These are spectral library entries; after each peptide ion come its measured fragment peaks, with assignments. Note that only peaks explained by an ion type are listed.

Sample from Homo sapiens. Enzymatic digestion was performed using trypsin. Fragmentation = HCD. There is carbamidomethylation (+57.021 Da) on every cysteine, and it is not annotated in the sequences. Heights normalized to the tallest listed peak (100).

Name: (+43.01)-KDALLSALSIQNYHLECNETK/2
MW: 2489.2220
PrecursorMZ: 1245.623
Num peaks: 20
270.109 18 b2-NH3+
300.156 15 internal DAL
341.144 44 b3-NH3+
358.169 24 b3+
413.238 15 internal DALL
443.261 17 a4+
471.255 41 b4+
651.275 23 y5+
725.374 27 b7-NH3+
780.313 23 y6+
893.398 74 y7+
1030.463 65 y8+
1237.111 64 parent-NH3++
1435.627 66 y11+
1548.686 43 y12+
1635.733 100 y13+
1748.800 55 y14+
1819.866 24 y15+
1820.861 43 y15+ M+1
1906.895 84 y16+
Probability correct: 99%

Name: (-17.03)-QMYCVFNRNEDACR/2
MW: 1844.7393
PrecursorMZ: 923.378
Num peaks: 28
133.043 25 immonium C(cam)
136.076 28 immonium Y
158.092 5 y1-NH3+
175.119 37 y1+
318.123 14 y2-NH3+
324.101 6 internal YC
335.149 7 y2+
378.147 4 a3+
389.160 8 y3-NH3+
406.146 16 b3+
406.186 100 y3+
423.170 19 internal YCV
521.214 16 y4+
538.178 8 a4+
566.174 17 b4+
650.255 5 y5+
665.241 6 b5+
764.299 14 y6+
903.374 6 y7-NH3+
914.863 13 parent-NH3++
1017.415 15 y8-NH3+
1082.454 5 b8+
1164.485 34 y9-NH3+
1263.553 12 y10-NH3+
1297.543 7 a10+
1325.541 9 b10+
1440.567 61 b11+
1511.604 6 b12+
Probability correct: 99%

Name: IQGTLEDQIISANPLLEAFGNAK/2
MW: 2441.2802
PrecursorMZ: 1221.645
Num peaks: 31
211.144 18 internal PL
218.150 25 y2+
242.150 69 b2+
243.134 29 internal LE
244.093 24 internal DQ
269.124 29 internal QGT-H2O
287.135 19 internal QGT
299.171 21 b3+
332.193 20 y3+
357.177 22 internal DQI
358.161 19 internal LED
373.135 27 internal EDQ
382.208 43 b4-H2O+
383.192 39 b4-NH3+
389.214 65 y4+
400.219 30 b4+
453.270 30 internal PLLE
486.219 29 internal LEDQ
524.308 24 internal PLLEA
536.283 78 y5+
607.320 92 y6+
736.363 62 y7+
739.364 21 b7-H2O+
757.374 31 b7+
849.450 44 y8+
867.423 17 b8-H2O+
885.432 20 b8+
1059.584 100 y10+
1173.628 27 y11+
1331.695 43 y13+
1444.780 31 y14+
Probability correct: 99%